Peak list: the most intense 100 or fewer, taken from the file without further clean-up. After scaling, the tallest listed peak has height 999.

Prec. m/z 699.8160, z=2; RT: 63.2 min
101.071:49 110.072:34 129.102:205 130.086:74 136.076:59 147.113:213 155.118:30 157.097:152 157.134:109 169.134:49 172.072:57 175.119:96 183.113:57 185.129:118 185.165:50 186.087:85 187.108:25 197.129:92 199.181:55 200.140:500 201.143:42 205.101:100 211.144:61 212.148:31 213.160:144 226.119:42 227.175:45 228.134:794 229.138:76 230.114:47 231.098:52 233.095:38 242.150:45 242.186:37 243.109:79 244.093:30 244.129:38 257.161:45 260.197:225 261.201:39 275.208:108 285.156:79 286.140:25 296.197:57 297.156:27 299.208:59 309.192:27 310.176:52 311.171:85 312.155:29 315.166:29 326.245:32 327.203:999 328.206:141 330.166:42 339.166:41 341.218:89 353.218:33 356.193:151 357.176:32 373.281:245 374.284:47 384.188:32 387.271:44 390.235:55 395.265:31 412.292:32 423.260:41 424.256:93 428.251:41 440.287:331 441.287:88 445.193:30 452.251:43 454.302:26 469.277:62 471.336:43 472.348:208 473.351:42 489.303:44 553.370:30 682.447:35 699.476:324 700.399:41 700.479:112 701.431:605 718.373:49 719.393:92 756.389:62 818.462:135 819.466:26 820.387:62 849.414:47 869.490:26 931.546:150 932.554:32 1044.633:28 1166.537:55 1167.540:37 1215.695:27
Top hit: TMSTEMSEDVIR
Chance of being right: 65%
Neutral mass: 1397.617 Da
Explained peaks:
205.10 → a2
175.12 → y1
1166.54 → y10
718.37 → y6
849.41 → y7
387.27 → y3
233.10 → b2
1167.54 → y10 13C

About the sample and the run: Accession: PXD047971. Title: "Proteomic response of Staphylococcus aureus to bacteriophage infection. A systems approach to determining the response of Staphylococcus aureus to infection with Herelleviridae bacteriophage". Derived from Staphylococcus aureus. The sample: strain: SA191REV (sequence type 239); material: cells; medium: LB. The sample was digested using trypsin. For these measurements the instrument was Q Exactive HF.